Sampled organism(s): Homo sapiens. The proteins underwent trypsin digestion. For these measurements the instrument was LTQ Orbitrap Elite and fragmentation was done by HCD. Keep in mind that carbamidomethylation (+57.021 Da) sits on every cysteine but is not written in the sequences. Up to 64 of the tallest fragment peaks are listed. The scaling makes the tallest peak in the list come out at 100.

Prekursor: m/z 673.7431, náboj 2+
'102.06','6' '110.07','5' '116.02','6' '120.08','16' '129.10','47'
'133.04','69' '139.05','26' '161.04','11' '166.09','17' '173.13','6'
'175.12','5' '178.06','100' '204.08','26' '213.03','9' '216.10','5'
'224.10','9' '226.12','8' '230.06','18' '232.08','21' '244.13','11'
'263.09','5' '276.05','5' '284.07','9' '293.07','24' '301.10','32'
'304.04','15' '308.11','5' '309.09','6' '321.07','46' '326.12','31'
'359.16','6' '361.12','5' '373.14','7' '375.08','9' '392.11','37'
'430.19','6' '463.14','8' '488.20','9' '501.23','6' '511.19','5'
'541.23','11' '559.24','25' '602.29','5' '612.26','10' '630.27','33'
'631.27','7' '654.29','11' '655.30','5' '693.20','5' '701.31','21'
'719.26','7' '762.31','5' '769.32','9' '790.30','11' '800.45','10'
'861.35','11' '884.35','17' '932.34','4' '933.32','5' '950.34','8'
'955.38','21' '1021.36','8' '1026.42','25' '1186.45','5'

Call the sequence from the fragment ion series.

The precursor is at m/z 673.7431, its charge is 2+, and its neutral mass is 1345.472 Da.

y fragments, read from the C-terminus, starting with one water and one proton (19.018):
y1 166.09: +147.07 = F
y2 326.12: +160.03 = C(+57.02)
y? 654.29: +328.17 = a gap (residues unknown)
y? 769.32: +115.03 = D
y? 884.35: +115.03 = D
y? 955.38: +71.03 = A
y? 1026.42: +71.04 = A
y? 1186.45: +160.03 = C(+57.02)
What remains between the final y ion and the whole peptide (MH+)? 160.03 = C(+57.02)

From the N-terminus, the b series, with one proton (1.007) as its origin:
b2 321.07: +320.06 = perhaps C(+57.02) + C(+57.02)
b3 392.11: +71.04 = A
b4 463.14: +71.03 = A
b6 693.20: +230.06 = perhaps D + D
b8 950.34: +257.14 = a gap that may be E + K, or R + T (this step gives no order)
b9 1021.36: +71.02 = A
Interval from the last b ion to the full peptide (MH+ less H2O): 307.11 = a gap that may be C(+57.02) + F (this step gives no order)

Putting the steps together: CCAADD[257.14]ACF. This is not a full sequence.

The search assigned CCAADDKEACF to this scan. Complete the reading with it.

257.14: KE, 257.138 by calculation
Total: 1345.474 Da calculated, 1345.472 Da from the precursor.

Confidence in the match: very strong
Matched peaks: [(166.09, "y1"), (326.12, "y2"), (654.29, "y5"), (769.32, "y6"), (884.35, "y7"), (955.38, "y8"), (1026.42, "y9"), (1186.45, "y10"), (321.07, "b2"), (392.11, "b3"), (463.14, "b4"), (693.20, "b6"), (950.34, "b8"), (1021.36, "b9"), (511.19, "b9^2"), (308.11, "y2-18"), (133.04, "a1"), (293.07, "a2"), (359.16, "internal DDK"), (361.12, "internal EAC"), (373.14, "internal AADD"), (430.19, "internal ADDK"), (488.20, "internal DDKE"), (102.06, "immonium E"), (120.08, "immonium F")]